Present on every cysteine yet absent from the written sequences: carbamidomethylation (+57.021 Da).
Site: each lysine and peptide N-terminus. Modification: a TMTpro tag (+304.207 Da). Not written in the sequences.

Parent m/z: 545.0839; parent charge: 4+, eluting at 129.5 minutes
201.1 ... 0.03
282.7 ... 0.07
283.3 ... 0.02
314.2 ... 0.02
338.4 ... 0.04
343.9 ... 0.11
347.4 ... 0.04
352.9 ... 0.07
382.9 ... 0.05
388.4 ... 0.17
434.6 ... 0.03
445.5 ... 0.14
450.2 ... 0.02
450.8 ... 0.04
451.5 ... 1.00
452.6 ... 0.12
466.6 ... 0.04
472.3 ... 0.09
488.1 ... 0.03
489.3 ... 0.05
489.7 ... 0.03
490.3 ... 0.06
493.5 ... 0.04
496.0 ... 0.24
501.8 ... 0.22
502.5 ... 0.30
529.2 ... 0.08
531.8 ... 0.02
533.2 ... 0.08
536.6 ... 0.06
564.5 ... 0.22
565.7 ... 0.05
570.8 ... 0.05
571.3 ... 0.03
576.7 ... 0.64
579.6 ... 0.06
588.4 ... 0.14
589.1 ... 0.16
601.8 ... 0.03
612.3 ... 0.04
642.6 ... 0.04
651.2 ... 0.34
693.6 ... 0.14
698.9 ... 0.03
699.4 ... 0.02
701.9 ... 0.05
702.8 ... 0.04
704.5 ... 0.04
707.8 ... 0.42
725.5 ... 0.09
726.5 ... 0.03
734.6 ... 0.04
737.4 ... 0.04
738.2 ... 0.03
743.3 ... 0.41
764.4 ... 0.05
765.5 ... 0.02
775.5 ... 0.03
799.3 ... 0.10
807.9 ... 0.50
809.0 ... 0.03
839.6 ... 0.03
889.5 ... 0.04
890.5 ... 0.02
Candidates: {"LASQANIAQVLAELK": "99%"}
Mods: only the fixed ones; Elemental formula: C85[13C]14H171N21[15N]4O28; Calculated mass: 2176.3076 Da; Matched intensity: 63%; Backbone bonds with an ion: 10 of 14; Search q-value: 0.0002
Interpreted peaks: {"451.5": "y1", "576.7": "b3", "807.9": "b13²⁺", "707.8": "b11²⁺", "743.3": "b12²⁺", "651.2": "b10²⁺", "564.5": "y2", "501.8": "b7²⁺", "388.4": "b5²⁺", "588.4": "y8²⁺", "693.6": "y3", "445.5": "b6²⁺", "452.6": "y1 iso1", "565.7": "y2 iso1", "704.5": "b4", "889.5": "b6", "775.5": "b5", "890.5": "b6 iso1"}

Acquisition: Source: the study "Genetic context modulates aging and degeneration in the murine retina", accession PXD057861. The origin of the sample is Mus musculus. Conditions of this sample: material: retina; mixed conditions: nine mouse strains at 4, 12 and 18 months, both sexes, plus pooled carrier channel. The peptides come from proteins digested with trypsin. Data were collected with CID fragmentation on Orbitrap Eclipse. The fragment scans are low resolution (about ±0.5 m/z).